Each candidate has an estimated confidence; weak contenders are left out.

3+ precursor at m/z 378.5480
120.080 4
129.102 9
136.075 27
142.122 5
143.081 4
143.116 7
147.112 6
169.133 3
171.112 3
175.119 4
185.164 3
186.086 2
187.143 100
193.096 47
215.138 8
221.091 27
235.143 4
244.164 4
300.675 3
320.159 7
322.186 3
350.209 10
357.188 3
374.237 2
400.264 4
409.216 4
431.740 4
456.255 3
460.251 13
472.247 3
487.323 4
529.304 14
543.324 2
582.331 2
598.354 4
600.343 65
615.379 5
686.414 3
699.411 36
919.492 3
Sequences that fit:
* TIGYVAERPK - 0.99
Mods: none
Chemical formula: C51H84N14O15
Monoisotopic mass: 1132.6241 Da
Explained intensity: 87%
Protein: Chromatin-remodeling complex ATPase chain isw-1 (isw-1, P41877)
Precursor neutral mass: 1132.622 Da
Residues the ladder does not order: T1-I2
Fragment matches:
120.080 4 unknown
129.102 9 y1-18
136.075 27 imm Y
142.122 5 unknown
143.081 4 unknown
143.116 7 IG-28 internal
147.112 6 y1
169.133 3 unknown
171.112 3 IG internal
175.119 4 unknown
185.164 3 unknown
186.086 2 unknown
187.143 100 a2
193.096 47 GY-28 internal
215.138 8 b2
221.091 27 GY internal
235.143 4 unknown
244.164 4 y2
300.675 3 y5(2+)
320.159 7 GYV internal
322.186 3 unknown
350.209 10 y6(2+)
357.188 3 AER internal
374.237 2 unknown
400.264 4 y3
409.216 4 unknown
431.740 4 y7(2+)
456.255 3 VAER internal
460.251 13 y8(2+)
472.247 3 unknown
487.323 4 unknown
529.304 14 y4
543.324 2 unknown
582.331 2 y5-18
598.354 4 unknown
600.343 65 y5
615.379 5 unknown
686.414 3 unknown
699.411 36 y6
919.492 3 y8

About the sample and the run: The sample was obtained from Caenorhabditis elegans. Conditions of this sample: material: embryos; treatment: heat stress (26 °C); extract: GFP-Trap immunoprecipitation. The digest was prepared with trypsin. Instrument: Orbitrap Exploris 480; fragmentation: HCD.